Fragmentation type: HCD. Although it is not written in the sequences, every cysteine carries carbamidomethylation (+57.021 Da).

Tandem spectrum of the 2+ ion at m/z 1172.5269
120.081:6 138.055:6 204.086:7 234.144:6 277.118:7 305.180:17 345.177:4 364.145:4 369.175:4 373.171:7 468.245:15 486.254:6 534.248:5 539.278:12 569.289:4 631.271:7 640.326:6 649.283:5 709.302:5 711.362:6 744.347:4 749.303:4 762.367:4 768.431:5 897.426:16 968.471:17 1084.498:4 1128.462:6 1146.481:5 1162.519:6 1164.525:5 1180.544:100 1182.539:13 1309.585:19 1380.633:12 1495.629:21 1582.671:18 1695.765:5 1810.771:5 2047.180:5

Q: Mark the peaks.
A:
immonium F: 120.081
y2: 234.144
b2: 277.118
y3: 305.180
b3: 364.145
internal SGLD: 373.171
y4: 468.245
b5: 534.248
y5: 539.278
b6-H2O: 631.271
y6: 640.326
b6: 649.283
y7: 711.362
b7-H2O: 744.347
b7: 762.367
y9: 897.426
y10: 968.471
b11-H2O: 1146.481
y12-H2O: 1162.519
b11: 1164.525
y12: 1180.544
y13: 1309.585
y14: 1380.633
y15: 1495.629
y16: 1582.671
y17: 1695.765
y18: 1810.771

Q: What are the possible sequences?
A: FESGLDLSDAEPDAGEATAYASK (prob. 99%)

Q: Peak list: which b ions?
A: b2, b3, b5, b6, b7 and b11.

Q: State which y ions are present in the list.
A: y2, y3, y4, y5, y6, y7, y9, y10, y12, y13, y14, y15, y16, y17 and y18.

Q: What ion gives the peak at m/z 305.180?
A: m/z 305.180 is due to y3, that is, the last 3 residues (ASK), charge 1+.